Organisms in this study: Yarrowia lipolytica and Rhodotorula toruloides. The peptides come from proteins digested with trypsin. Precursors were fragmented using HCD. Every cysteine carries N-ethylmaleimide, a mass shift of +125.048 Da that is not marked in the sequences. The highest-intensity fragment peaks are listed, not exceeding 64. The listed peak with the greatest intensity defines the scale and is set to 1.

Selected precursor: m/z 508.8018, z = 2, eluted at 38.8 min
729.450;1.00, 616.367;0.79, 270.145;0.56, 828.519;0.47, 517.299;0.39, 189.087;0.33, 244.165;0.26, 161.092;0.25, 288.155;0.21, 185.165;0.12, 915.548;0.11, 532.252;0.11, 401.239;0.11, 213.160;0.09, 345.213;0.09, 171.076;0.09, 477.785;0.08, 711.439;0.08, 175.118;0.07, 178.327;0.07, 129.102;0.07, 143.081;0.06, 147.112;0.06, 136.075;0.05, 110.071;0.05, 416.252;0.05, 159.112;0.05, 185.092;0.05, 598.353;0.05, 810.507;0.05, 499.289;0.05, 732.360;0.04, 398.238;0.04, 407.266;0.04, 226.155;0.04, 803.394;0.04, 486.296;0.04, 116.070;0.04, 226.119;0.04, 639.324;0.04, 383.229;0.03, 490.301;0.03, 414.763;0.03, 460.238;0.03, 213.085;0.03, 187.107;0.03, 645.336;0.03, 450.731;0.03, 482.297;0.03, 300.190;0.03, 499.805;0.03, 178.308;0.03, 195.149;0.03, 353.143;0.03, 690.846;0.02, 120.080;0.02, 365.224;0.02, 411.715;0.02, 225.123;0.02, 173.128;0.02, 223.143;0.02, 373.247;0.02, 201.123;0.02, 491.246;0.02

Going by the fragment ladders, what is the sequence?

Precursor neutral mass is 1015.589 Da (m/z 508.8018, charge state 2+).

The y ions, taken from the C-terminus, build up from water plus a proton (19.018):
y1 147.112: +128.094 = K
y2 244.165: +97.053 = P
y3 345.213: +101.048 = T
y4 416.252: +71.039 = A
y5 517.299: +101.047 = T
y6 616.367: +99.068 = V
y7 729.450: +113.083 = L/I
y8 828.519: +99.069 = V
y9 915.548: +87.029 = S
Step from the final y ion to the whole peptide (MH+): 101.05 = T

Stepping through the b ions from the N-terminus, beginning from a proton (1.007):
b2 189.087: +188.080 = a gap, perhaps G + M, or S + T
b3 288.155: +99.068 = V
b4 401.239: +113.084 = L/I

The spectrum matches TSVLVTATPK, whose calculated mass is 1015.591 Da. The ladders do not distinguish L from I.

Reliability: confident
Matched peaks: 147.112 (y1 +K) | 244.165 (y2 +P) | 345.213 (y3 +T) | 416.252 (y4 +A) | 517.299 (y5 +T) | 616.367 (y6 +V) | 729.450 (y7 +L) | 828.519 (y8 +V) | 414.763 (y8^2) | 915.548 (y9 +S) | 189.087 (b2 +TS) | 288.155 (b3 +V) | 401.239 (b4 +L) | 129.102 (y1-18) | 226.155 (y2-18) | 398.238 (y4-18) | 499.289 (y5-18) | 598.353 (y6-18) | 711.439 (y7-18) | 810.507 (y8-18) | 171.076 (b2-18) | 270.145 (b3-18) | 383.229 (b4-18) | 482.297 (b5-18) | 161.092 (a2) | 373.247 (a4) | 159.112 (internal SV-28) | 173.128 (internal VT-28) | 185.165 (internal VL-28) | 187.107 (internal SV) | 201.123 (internal VT) | 213.160 (internal VL) | 300.190 (internal SVL)